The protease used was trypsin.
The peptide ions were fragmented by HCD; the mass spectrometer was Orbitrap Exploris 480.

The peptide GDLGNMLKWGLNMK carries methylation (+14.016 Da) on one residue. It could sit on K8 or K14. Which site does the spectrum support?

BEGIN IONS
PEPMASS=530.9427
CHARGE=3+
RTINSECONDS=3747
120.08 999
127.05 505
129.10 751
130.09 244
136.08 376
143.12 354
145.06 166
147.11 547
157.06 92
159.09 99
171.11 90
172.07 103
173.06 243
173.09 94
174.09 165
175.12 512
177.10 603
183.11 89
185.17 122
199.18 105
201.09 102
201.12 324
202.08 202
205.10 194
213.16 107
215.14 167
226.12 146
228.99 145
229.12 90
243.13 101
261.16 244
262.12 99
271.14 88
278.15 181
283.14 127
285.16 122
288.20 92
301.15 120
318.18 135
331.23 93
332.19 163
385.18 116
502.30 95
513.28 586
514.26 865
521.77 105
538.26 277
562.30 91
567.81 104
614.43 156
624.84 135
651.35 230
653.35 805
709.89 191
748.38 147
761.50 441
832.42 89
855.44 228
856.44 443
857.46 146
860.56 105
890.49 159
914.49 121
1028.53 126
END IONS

K8, not K14, is consistent with y(1) at 147.11, y(2) at 278.15 and y(6) at 748.38. The residue carrying it is K8: GDLGNMLK[Methyl]WGLNMK.

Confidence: good, 90%
Peak assignments:
y(1)-H2O: 129.10
y(1)-NH3: 130.09
a(2): 145.06
y(1): 147.11
immonium W: 159.09
b(2): 173.06
y(2): 278.15
int LGN: 285.16
y(5): 562.30
y(9)^2: 567.81
y(10)^2: 624.84
y(11)^2: 653.35
y(12)^2: 709.89
y(6): 748.38
y(7): 890.49